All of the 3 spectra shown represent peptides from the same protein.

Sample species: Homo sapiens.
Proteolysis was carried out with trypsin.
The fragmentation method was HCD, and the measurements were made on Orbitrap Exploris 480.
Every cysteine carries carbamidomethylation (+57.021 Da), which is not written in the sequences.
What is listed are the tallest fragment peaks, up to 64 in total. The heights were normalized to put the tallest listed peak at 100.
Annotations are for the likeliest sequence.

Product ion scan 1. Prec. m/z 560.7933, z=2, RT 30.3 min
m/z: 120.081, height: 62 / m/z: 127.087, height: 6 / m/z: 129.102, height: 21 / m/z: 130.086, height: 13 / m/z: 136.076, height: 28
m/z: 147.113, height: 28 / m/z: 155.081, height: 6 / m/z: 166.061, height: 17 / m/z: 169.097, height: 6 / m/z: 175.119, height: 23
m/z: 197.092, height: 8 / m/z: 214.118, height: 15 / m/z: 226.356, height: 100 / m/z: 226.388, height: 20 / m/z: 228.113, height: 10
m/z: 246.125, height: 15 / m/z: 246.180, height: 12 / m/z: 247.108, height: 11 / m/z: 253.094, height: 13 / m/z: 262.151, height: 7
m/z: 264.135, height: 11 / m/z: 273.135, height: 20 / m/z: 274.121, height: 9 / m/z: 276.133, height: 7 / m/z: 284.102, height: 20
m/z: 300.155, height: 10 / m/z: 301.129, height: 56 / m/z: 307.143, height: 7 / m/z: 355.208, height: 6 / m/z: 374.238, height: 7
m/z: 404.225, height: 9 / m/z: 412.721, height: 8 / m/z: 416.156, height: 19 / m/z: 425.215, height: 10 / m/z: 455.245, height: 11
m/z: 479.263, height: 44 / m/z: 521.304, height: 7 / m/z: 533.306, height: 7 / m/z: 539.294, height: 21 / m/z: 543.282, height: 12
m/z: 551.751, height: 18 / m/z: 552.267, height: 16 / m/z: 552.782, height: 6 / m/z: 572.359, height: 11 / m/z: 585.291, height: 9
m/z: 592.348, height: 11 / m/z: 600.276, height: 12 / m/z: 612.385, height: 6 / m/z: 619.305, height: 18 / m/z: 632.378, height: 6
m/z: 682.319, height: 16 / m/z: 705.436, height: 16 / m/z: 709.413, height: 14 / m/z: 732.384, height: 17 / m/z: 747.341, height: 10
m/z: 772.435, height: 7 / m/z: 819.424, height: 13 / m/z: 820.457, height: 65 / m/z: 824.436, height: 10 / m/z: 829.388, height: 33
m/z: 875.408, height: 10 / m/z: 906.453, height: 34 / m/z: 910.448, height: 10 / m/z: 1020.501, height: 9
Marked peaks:
120.081 F immonium
129.102 y1-H2O
130.086 y1-NH3
136.076 Y immonium
147.113 y1
246.180 y2
273.135 a2
300.155 int DLA
301.129 b2
374.238 y3
416.156 b3
479.263 y8²⁺
521.304 y4
592.348 y5
600.276 b5
705.436 y6
747.341 b6
820.457 y7
875.408 b7
Proposed sequence: YHDLAFQVK 0.99

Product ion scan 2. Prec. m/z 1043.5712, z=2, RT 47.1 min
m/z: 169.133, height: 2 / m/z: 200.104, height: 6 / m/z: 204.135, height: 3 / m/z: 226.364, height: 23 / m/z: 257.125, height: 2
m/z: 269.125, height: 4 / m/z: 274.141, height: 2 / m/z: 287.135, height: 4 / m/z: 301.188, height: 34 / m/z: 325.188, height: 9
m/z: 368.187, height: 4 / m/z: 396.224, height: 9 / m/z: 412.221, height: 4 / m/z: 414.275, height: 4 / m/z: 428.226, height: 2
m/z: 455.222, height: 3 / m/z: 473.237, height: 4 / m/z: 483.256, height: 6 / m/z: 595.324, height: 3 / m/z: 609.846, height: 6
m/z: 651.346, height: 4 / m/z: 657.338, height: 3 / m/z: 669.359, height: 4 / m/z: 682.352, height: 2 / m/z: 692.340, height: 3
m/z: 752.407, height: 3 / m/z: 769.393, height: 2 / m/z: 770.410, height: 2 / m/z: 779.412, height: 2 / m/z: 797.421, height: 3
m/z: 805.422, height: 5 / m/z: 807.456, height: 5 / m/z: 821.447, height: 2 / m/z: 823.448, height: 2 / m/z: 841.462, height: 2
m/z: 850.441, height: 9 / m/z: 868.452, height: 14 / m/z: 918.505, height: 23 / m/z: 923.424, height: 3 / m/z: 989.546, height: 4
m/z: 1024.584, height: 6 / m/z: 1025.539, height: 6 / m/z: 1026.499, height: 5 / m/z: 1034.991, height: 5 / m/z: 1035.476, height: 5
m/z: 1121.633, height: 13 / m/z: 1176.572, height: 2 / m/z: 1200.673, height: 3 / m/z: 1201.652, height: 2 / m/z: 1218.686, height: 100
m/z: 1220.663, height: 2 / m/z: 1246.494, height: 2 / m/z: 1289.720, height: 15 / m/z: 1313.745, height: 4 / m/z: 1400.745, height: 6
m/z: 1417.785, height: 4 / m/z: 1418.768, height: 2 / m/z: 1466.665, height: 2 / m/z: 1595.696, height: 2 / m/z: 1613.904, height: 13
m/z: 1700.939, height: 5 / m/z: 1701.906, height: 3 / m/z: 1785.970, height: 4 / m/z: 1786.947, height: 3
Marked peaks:
200.104 b2
204.135 y2
269.125 b3-H2O
274.141 int SVS
287.135 b3
301.188 y3
325.188 int PVQ
396.224 int PVQA
412.221 int SPVQ
414.275 y4
455.222 b5-H2O
473.237 b5
609.846 y13²⁺
651.346 b7-H2O
669.359 b7
779.412 b8-H2O
797.421 b8
807.456 y17²⁺
850.441 b9-H2O
868.452 b9
1024.584 y11
1121.633 y12
1200.673 y13-H2O
1201.652 y13-NH3
1218.686 y13
1289.720 y14
1400.745 y15-NH3
1417.785 y15
1613.904 y17
1700.939 y18
1785.970 b19
Proposed sequence: AQSVSPVQAPPPGGSAQLLPGK 0.99

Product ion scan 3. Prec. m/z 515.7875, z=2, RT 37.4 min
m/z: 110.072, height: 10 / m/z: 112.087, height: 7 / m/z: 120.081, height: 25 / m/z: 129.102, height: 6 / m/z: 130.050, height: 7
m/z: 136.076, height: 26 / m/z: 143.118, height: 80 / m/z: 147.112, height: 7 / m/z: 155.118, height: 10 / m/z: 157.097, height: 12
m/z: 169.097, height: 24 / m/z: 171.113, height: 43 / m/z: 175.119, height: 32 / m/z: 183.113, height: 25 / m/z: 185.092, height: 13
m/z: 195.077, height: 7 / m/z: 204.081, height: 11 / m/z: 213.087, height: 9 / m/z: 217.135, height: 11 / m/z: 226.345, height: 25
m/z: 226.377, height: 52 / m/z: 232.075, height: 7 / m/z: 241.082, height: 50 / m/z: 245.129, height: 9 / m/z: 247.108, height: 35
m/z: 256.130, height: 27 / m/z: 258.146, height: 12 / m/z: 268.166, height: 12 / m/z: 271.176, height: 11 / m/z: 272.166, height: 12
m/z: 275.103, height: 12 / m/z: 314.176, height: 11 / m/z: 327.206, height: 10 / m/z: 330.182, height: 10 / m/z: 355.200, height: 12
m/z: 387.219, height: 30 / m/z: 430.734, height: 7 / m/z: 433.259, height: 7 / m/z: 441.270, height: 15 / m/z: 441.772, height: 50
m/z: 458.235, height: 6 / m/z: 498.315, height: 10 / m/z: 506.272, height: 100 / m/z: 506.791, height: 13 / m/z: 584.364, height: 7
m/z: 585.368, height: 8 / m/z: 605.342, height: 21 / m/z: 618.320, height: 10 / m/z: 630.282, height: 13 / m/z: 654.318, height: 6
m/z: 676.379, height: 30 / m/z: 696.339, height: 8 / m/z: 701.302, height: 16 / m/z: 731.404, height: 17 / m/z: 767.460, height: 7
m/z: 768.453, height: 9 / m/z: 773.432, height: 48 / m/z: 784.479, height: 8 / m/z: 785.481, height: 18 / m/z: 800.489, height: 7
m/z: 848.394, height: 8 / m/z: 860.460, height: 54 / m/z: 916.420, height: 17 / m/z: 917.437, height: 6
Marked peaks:
112.087 R-NH3 immonium
120.081 F immonium
143.118 a2
157.097 int SP-CO
169.097 int PA
171.113 b2
175.119 y1
185.092 int SP
217.135 int PF-CO
245.129 int PF
256.130 int SPA
258.146 b3
268.166 int PAV
327.206 a4
330.182 y6-NH3²⁺
355.200 b4
387.219 y7²⁺
430.734 y8²⁺
506.272 y4
605.342 y5
676.379 y6
773.432 y7
860.460 y8
Proposed sequence: AVSPAVPFSR 0.99

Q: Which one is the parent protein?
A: Protein capicua homolog (CIC, Q96RK0).